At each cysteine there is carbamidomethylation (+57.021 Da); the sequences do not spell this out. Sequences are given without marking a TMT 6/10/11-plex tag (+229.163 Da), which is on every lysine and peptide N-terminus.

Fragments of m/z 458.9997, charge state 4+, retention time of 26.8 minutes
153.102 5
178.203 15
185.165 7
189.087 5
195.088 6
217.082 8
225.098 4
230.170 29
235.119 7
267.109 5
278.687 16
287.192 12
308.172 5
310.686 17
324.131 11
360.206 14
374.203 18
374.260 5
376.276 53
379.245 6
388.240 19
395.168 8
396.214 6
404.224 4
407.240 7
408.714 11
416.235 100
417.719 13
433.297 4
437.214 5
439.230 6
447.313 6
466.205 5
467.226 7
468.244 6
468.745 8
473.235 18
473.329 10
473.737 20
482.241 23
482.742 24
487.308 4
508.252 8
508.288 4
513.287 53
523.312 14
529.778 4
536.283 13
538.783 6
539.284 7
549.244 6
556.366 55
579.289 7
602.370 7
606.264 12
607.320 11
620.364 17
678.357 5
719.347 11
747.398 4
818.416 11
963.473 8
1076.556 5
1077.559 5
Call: GEPPHSELHPM[Oxidation]K
ID confidence: 0.99
Also possible: nothing close
Molecular formula: C75[13C]8H131N19[15N]2O23S; Monoisotopic mass: 1831.9656 Da; Backbone bonds with an ion: 10 of 11; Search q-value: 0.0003; Protein's organism: Mus musculus
Assignments:
mz,ion
376.276,y(1)
523.312,y(2)
620.364,y(3)
310.686,y(3)++
287.192,b(1)
416.235,b(2)
513.287,b(3)
747.398,b(5)
374.203,b(5)++
417.719,b(6)++
963.473,b(7)
482.241,b(7)++
1076.556,b(8)
538.783,b(8)++
556.366,y(3)-CH4SO
278.687,y(3)-CH4SO++
408.714,b(6)-H2O++
473.235,b(7)-H2O++
529.778,b(8)-H2O++
388.240,a(2)
189.087,internal SE-CO
217.082,internal SE
225.098,internal HS
235.119,internal PH
467.226,internal HSEL
230.170,cleaved tag
473.737,b(7)-H2O++ 13C
482.742,b(7)++ 13C
539.284,b(8)++ 13C
1077.559,b(8) 13C

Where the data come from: Sample: Mus musculus. Recorded for this sample: run type: fraction series; material: liver; genotype: Hlcs floxed; time: 24 h fasted; tmt mix: eGFP-injected control and iCre-injected Hlcs liver knockout; fraction: 18. Proteins were digested with trypsin. Instrument: Orbitrap Fusion Lumos; fragmentation: HCD.